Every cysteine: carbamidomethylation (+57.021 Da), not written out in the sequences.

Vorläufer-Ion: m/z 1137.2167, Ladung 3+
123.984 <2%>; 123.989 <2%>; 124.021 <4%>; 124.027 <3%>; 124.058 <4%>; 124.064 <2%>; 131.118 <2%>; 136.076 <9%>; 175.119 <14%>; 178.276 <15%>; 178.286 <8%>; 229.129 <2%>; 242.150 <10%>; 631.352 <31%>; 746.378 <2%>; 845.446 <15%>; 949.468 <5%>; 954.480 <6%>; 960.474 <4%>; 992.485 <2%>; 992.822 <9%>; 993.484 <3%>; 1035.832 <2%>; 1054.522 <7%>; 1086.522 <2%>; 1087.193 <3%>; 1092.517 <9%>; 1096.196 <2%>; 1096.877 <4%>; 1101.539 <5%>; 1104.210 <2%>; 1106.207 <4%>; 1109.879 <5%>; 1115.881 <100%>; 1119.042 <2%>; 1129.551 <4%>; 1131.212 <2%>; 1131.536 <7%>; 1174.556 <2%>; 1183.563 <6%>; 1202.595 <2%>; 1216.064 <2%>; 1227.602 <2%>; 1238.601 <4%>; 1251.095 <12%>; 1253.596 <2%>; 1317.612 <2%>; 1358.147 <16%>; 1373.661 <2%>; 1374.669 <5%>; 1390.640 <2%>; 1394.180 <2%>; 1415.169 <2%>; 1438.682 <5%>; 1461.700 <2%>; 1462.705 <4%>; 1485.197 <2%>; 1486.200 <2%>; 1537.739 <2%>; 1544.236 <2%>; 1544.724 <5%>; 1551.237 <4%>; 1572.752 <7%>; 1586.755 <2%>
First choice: LQEEM(+15.99)LQREEAESTLQSFRQDVDNASLAR
Chance of being right: 0.90
Next best: none found
Calculated mass: 3408.6216 Da; Precursor mass error: +2.0 ppm; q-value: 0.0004; Observed mass: 3408.628 Da
What each peak is: y1 175.119 | y2-NH3 229.129 | b2 242.150 | y6 631.352 | y7 746.378 | y8 845.446 | y17++ 954.480 | y9 960.474 | y19++ 1054.522 | parent-CH4SO+++ 1115.881 | y20++ 1119.042 | parent-H2O+++ 1131.212 | parent-NH3+++ 1131.536 | y21-H2O++ 1174.556 | y21++ 1183.563 | y11-NH3 1227.602 | b10-CH4SO 1238.601 | y12-NH3 1374.669 | b12-CH4SO 1438.682 | y13-NH3 1461.700

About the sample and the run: Source organism: Mus musculus. Nuclei isolated, lysed in urea, trypsin digested, biotinylated peptides enriched with anti-biotin antibody (BioSITe), C18 desalted; nanoLC-MS/MS on Orbitrap Fusion Lumos, 95 min gradient, HCD. Proteins were cut into peptides with trypsin. Peptide fragmentation: HCD.